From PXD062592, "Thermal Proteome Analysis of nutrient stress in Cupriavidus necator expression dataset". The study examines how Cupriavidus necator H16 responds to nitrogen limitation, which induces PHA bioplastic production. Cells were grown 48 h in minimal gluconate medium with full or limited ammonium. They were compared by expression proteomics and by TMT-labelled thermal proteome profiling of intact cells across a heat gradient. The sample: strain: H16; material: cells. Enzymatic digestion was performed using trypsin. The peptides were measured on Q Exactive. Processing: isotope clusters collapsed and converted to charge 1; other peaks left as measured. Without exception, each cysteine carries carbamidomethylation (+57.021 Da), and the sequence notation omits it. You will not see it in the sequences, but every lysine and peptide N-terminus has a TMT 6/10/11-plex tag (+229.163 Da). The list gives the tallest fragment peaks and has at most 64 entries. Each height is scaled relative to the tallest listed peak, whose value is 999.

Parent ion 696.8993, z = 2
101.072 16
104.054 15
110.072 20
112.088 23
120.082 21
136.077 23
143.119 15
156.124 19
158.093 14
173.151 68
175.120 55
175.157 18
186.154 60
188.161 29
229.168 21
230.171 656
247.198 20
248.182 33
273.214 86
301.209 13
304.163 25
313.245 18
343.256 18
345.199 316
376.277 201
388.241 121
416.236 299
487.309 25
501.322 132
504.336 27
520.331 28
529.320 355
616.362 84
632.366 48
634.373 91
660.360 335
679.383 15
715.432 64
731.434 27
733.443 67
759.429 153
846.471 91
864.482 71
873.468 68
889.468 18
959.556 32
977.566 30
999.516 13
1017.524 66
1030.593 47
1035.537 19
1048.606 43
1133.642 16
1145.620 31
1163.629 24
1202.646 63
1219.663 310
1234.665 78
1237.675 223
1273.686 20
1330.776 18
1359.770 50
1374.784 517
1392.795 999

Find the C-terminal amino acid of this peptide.
The residue is lysine (K).

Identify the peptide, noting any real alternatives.
- DALM[Oxidation]VNQK (almost certain)

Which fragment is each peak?
101.072: immonium Q
104.054: immonium M
230.171: intact tag
345.199: b1
376.277: y1
388.241: a2
416.236: b2
487.309: y2-17
501.322: a3
504.336: y2
529.320: b3
864.482: y5
889.468: b6
977.566: y6
999.516: b7-18
1017.524: b7
1048.606: y7
1392.795: p

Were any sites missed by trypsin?
Count: 0.

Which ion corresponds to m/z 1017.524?
It is b7 at m/z 1017.524: the first 7 residues (DALMVNQ), charge 1+.

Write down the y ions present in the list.
y1, y2, y5, y6 and y7.